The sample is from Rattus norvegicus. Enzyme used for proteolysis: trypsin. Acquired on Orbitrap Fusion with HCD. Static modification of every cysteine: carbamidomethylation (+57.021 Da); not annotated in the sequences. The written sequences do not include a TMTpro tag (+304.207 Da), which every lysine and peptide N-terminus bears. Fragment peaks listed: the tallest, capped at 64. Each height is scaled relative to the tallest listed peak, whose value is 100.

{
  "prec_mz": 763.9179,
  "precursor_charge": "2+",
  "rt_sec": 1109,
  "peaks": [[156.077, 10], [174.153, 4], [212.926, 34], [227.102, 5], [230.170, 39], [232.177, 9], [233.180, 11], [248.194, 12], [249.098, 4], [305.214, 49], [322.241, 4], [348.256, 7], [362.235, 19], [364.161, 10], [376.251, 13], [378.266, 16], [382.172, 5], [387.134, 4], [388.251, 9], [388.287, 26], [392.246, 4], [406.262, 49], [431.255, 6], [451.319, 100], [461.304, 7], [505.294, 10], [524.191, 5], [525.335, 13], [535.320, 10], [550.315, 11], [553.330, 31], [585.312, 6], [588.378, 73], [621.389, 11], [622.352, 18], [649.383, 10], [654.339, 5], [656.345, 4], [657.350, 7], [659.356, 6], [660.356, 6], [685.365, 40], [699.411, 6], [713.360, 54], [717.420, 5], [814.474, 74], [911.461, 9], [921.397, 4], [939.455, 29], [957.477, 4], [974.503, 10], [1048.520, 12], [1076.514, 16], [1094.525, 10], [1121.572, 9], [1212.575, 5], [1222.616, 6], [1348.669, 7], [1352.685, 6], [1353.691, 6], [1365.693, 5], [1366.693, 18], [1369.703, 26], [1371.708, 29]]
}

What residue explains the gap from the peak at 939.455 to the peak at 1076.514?
The gap is 137.059, which matches histidine (H), residue mass 137.059.

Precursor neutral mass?
1525.821 Da, i.e. (m/z − 1.00728) × 2.

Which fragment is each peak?
* 451.319 = y1+
* 588.378 = y2+
* 717.420 = y3+
* 814.474 = y4+
* 974.503 = y5+
* 1121.572 = y6+
* 406.262 = b1+
* 553.330 = b2+
* 713.360 = b3+
* 939.455 = b5+
* 1076.514 = b6+
* 699.411 = y3-H2O+
* 957.477 = y5-NH3+
* 535.320 = b2-H2O+
* 378.266 = a1+
* 525.335 = a2+
* 685.365 = a3+
* 911.461 = a5+
* 1048.520 = a6+
* 227.102 = int PE
* 364.161 = int PEH
* 387.134 = int CPE
* 524.191 = int CPEH
* 305.214 = intact tag

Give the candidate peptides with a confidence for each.
TFCPEHK, probability 99%